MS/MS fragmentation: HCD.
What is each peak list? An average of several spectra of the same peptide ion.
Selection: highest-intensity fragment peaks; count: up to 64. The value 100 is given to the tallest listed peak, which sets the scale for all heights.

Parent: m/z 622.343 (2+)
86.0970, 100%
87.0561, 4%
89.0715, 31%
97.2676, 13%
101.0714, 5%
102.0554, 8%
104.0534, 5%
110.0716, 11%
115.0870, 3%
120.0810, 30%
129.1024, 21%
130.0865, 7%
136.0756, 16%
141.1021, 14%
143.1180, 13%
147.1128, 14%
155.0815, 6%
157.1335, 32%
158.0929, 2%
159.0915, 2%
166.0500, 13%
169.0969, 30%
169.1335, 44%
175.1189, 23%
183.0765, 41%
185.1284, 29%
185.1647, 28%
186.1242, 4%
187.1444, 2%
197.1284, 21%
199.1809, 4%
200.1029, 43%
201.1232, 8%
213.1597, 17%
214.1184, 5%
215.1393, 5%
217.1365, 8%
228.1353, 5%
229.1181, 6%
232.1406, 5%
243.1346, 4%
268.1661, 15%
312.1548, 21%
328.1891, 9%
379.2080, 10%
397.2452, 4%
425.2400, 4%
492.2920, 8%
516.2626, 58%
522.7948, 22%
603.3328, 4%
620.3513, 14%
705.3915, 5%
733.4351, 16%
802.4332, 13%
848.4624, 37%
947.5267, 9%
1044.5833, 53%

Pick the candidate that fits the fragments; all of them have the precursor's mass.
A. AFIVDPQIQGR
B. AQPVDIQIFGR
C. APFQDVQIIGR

B.

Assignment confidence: 99%
Ions assigned: 86.10 -> imm. L/I; 1044.58 -> y(9); 169.13 -> int(PV-CO); 200.10 -> b(2); 183.08 -> b(2)-NH3; 848.46 -> y(7); 120.08 -> imm. F; 175.12 -> y(1); 522.79 -> y(9)++; 312.15 -> int(PVD); 197.13 -> int(PV); 733.44 -> y(6); 620.35 -> y(5); 379.21 -> y(3); 947.53 -> y(8); 328.19 -> int(VDI); 201.12 -> int(DI-CO); 492.29 -> y(4); 229.12 -> int(DI); 232.14 -> y(2); 101.07 -> imm. Q; 425.24 -> int(PVDI); 158.09 -> y(1)-NH3